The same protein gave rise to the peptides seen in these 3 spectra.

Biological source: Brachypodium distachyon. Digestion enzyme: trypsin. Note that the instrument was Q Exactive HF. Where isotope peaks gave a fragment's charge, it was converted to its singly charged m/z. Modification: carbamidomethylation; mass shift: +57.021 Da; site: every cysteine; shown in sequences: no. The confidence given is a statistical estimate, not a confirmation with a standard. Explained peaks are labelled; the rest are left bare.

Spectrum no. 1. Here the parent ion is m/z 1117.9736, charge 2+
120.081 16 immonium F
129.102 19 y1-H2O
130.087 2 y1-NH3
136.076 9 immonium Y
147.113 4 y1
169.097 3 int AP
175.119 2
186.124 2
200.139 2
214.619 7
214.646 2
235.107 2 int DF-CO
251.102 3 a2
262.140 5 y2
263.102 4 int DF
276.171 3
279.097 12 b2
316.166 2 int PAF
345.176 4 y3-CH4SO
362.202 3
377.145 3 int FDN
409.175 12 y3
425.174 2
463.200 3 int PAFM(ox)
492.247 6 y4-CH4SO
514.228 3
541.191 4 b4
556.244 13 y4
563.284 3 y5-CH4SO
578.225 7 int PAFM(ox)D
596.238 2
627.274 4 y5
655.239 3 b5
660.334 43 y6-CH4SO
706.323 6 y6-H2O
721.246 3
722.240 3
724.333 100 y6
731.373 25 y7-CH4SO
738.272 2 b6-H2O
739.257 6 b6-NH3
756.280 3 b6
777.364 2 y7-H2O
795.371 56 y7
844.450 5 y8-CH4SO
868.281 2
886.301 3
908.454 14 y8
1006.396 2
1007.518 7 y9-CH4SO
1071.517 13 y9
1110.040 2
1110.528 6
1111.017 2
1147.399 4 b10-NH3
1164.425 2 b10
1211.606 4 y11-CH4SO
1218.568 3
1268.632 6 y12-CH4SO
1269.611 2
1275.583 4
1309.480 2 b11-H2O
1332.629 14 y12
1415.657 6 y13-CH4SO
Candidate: YDFDNTM(ox)GGFYIAPAFM(ox)DK
Chance of being right: 99%

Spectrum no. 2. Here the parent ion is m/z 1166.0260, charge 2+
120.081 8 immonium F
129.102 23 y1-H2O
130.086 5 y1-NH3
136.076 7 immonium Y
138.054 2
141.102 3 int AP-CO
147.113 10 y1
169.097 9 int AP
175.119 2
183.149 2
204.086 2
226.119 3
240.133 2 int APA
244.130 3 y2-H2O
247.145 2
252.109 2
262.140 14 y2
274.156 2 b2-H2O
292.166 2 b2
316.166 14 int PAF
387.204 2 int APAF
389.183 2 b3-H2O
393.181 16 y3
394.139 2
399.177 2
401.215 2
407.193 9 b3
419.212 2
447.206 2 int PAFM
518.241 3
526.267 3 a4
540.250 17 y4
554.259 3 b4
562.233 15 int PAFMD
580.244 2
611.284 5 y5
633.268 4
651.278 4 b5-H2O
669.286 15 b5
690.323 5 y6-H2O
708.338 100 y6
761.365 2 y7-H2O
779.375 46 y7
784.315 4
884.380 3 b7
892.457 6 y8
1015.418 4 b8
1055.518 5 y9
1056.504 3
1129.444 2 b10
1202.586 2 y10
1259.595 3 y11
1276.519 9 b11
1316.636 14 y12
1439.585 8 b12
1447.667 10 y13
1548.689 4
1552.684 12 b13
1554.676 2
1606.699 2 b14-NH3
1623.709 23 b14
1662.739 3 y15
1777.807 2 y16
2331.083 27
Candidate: KYDFDNTMGGFYIAPAFMDK
Chance of being right: 99%

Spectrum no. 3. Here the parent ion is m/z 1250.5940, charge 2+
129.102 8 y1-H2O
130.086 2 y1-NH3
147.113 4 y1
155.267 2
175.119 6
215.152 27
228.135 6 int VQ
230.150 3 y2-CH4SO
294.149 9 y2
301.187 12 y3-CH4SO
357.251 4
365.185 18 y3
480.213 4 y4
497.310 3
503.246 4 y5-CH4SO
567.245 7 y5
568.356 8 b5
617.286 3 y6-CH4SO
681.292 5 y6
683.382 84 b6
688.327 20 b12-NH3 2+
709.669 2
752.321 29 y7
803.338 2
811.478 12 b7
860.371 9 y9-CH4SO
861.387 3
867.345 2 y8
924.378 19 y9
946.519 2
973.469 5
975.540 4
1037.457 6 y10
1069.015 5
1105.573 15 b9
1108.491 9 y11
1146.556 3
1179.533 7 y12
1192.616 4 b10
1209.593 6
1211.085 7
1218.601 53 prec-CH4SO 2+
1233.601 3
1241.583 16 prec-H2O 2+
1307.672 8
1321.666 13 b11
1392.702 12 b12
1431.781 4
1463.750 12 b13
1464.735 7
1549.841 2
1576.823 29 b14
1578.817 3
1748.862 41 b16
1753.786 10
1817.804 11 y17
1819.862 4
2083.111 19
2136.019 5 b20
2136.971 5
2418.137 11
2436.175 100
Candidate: RVQLADKYMSEAALGDANSDAM(ox)K
Chance of being right: 99%

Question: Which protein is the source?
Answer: Ribulose bisphosphate carboxylase/oxygenase activase, chloroplastic (LOC100836073, I1IJ15).

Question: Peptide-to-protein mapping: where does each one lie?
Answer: KYDFDNTMGGFYIAPAFMDK (112-131), YDFDNTMGGFYIAPAFMDK (113-131), RVQLADKYMSEAALGDANSDAMK (400-422).

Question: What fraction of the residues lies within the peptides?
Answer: 43 of 465 residues, which is 9%.